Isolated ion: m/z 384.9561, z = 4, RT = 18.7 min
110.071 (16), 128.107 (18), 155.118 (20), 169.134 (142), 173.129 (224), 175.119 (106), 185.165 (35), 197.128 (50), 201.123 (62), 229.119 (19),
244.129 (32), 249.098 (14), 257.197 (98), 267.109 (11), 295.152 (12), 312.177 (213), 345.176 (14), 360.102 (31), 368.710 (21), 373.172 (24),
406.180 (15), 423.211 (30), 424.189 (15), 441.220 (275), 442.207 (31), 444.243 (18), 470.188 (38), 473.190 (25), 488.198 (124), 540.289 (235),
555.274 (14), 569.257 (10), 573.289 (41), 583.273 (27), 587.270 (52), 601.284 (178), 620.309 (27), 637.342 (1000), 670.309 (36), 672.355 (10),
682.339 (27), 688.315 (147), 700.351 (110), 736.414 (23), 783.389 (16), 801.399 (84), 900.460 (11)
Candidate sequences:
- TVKDEDIVPVEHR (confidence 0.99)
PTMs: none | Molecular formula: C66H109N19O23 | Calculated mass: 1535.7944 Da | Bonds covered: 10 of 12 | Taxon: Sordaria macrospora | Measured neutral mass: 1535.795 Da | Order not fixed by the main ion series: T1-V2, K3-D4
Marked peaks:
110.071 (16) H immonium, 128.107 (18) ?, 155.118 (20) ?, 169.134 (142) int VP-CO, 173.129 (224) a2, 175.119 (106) y1, 185.165 (35) ?, 197.128 (50) int VP, 201.123 (62) b2, 229.119 (19) int DI,
244.129 (32) int KD, 249.098 (14) int EH-H2O, 257.197 (98) ?, 267.109 (11) int EH, 295.152 (12) y2-NH3, 312.177 (213) y2, 345.176 (14) ?, 360.102 (31) int DED, 368.710 (21) y6^2, 373.172 (24) int KDE,
406.180 (15) ?, 423.211 (30) y3-H2O, 424.189 (15) y3-NH3, 441.220 (275) y3, 442.207 (31) ?, 444.243 (18) b4, 470.188 (38) ?, 473.190 (25) int DEDI, 488.198 (124) int KDED, 540.289 (235) y4,
555.274 (14) b5-H2O, 569.257 (10) ?, 573.289 (41) b5, 583.273 (27) ?, 587.270 (52) ?, 601.284 (178) ?, 620.309 (27) ?, 637.342 (1000) y5, 670.309 (36) b6-H2O, 672.355 (10) ?,
682.339 (27) ?, 688.315 (147) b6, 700.351 (110) ?, 736.414 (23) y6, 783.389 (16) b7-H2O, 801.399 (84) b7, 900.460 (11) b8

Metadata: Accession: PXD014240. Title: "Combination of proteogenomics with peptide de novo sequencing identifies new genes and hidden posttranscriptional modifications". The sample originates from Sordaria macrospora. The sample: strain: R19027 (wild type); genotype: wild type; genome: PRJNA391581; material: mycelium; time: 7 days; medium: BMM liquid medium; method: trypsin digestion, pH 8. Digested with trypsin.